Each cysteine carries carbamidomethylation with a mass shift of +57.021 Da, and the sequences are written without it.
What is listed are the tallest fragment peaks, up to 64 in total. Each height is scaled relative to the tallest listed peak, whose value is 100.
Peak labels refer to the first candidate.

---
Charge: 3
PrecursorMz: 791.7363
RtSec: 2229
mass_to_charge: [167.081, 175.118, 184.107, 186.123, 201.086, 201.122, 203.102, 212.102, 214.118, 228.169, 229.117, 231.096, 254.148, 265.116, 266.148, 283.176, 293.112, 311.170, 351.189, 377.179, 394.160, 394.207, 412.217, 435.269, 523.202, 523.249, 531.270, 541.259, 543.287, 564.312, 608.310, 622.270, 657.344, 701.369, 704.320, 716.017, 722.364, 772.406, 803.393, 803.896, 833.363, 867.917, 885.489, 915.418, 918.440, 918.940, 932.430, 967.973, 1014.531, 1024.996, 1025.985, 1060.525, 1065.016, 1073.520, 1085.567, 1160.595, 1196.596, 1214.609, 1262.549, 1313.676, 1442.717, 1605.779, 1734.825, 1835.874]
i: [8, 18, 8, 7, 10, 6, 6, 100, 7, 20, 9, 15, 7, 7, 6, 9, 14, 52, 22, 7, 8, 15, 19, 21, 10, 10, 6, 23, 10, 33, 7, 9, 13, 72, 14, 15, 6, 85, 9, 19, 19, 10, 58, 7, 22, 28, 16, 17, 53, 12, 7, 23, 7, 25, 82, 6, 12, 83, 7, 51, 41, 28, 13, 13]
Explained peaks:
175.118 → y_1
184.107 → int PN-CO
186.123 → int NV-CO
201.086 → int EA
201.122 → int VT
203.102 → int TE-CO
212.102 → int PN
214.118 → int NV
228.169 → b_2
229.117 → int EV
231.096 → int TE
265.116 → int EY-CO
293.112 → int EY
311.170 → int PNV
351.189 → y_5++
394.160 → int TEY
412.217 → int PNVT
435.269 → y_3
523.202 → int TEYE
541.259 → int PNVTE
543.287 → y_9++
564.312 → y_4
657.344 → y_11++
701.369 → y_5
704.320 → int PNVTEY
716.017 → y_18+++
772.406 → y_6
803.393 → y_13++
867.917 → y_14++
885.489 → y_7
918.440 → y_15++
918.940 → y_15++ M+1
967.973 → y_16++
1014.531 → y_8
1024.996 → y_17++
1060.525 → b_9
1065.016 → y_18-NH3++
1073.520 → y_18++
1085.567 → y_9
1196.596 → y_10-H2O
1214.609 → y_10
1313.676 → y_11
1442.717 → y_12
1605.779 → y_13
1734.825 → y_14
1835.874 → y_15
First choice: VKPNVTEYEVEAELAHEFIR
P(correct): 99%
Other possibilities: none found
PTMs: none; Chemical formula: C107H165N27O34; Calculated mass: 2372.2012 Da; Cleavages seen: 17 of 19; Source protein: Xaa-Pro aminopeptidase (Fjoh_0688, A5FM47); Specificity: one end was not made by the enzyme; Residues whose order the peaks leave open: V1-K2, F18-I19

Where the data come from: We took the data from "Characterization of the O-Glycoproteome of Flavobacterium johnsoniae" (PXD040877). The sample was obtained from Flavobacterium johnsoniae UW101. The sample: strain: UW101; material: soluble fraction; extract: SDS-PAGE gel bands, trypsin digest. Protein digestion was performed with trypsin. MS/MS acquired on Orbitrap Fusion Lumos.